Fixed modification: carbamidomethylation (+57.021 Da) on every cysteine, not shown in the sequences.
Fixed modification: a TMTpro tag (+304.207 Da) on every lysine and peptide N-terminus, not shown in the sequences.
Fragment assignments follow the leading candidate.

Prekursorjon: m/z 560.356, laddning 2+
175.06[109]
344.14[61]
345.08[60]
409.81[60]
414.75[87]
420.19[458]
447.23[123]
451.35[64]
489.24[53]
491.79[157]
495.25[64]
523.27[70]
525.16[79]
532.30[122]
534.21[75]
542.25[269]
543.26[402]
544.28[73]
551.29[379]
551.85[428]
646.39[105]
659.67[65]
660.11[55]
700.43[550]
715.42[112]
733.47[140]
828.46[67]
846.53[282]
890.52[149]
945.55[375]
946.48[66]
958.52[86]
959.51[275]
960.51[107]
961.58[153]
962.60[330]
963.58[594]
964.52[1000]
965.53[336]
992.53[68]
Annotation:
y1 175.06
b1 420.19
prec-H2O²⁺ 551.29
b3 646.39
y6 700.43
b4-H2O 715.42
b4 733.47
b5-H2O 828.46
b5 846.53
b6 945.55
b6 iso1 946.48
Peptide call: DLLSLVR
Confidence in the match: 95%
Modifications: only the fixed ones
Calculated mass: 1118.6984 Da
Explained intensity: 33%
Cleavages seen: 5 of 6
Stretches of unproven order: none

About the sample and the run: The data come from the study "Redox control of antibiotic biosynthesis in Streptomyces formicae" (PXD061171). Organism(s): Streptomyces formicae. The peptides come from proteins digested with trypsin. These are CID spectra acquired on Orbitrap Eclipse. Fragment m/z values are accurate only to about 0.5.